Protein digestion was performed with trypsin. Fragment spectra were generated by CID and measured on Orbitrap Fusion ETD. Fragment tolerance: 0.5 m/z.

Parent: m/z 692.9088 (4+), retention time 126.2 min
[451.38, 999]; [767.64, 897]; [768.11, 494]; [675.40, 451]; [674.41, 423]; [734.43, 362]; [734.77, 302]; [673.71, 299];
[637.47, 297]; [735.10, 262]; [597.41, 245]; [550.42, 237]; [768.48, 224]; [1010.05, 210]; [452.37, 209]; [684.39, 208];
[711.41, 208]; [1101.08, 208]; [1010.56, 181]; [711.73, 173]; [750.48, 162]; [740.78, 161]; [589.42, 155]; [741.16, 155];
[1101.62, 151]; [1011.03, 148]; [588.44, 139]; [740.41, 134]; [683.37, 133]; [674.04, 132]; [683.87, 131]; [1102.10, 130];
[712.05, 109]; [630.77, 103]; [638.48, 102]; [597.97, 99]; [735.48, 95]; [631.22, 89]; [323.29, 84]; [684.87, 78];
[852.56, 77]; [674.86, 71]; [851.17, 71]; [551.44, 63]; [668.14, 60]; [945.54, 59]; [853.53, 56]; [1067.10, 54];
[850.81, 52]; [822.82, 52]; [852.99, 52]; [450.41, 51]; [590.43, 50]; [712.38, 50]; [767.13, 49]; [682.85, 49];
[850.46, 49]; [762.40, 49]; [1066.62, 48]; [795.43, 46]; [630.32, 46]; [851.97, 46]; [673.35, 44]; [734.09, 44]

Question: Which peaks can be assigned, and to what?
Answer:
y1 +K[iTRAQ8plex]	451.38
y2 +V	550.42
y3 +S	637.47
y4 +L	750.48
y10^2+	740.41
y14^3+	741.16
b5^2+	597.41
b9^2+	795.43
b10^2+ +N	852.56
b11^2+ +W	945.54
b12^2+ +E	1010.05
b13^2+ +L	1066.62
b3-H2O	630.32
y2 M+1	551.44
y3 M+1	638.48

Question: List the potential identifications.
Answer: {"[iTRAQ8plex]-M[Oxidation]PVIK[iTRAQ8plex]PDIANWELSVK[iTRAQ8plex]": "very high"}

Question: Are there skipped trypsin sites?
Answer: No.

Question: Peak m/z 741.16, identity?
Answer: For m/z 741.16, the assignment is y14^3+: the last 14 residues (VIKPDIANWELSVK), charge 3+.

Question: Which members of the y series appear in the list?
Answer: y1, y2, y3, y4, y10 and y14.

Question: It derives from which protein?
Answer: Propionyl-CoA carboxylase alpha chain, mitochondrial (PCCA, P05165), residues 549 to 564.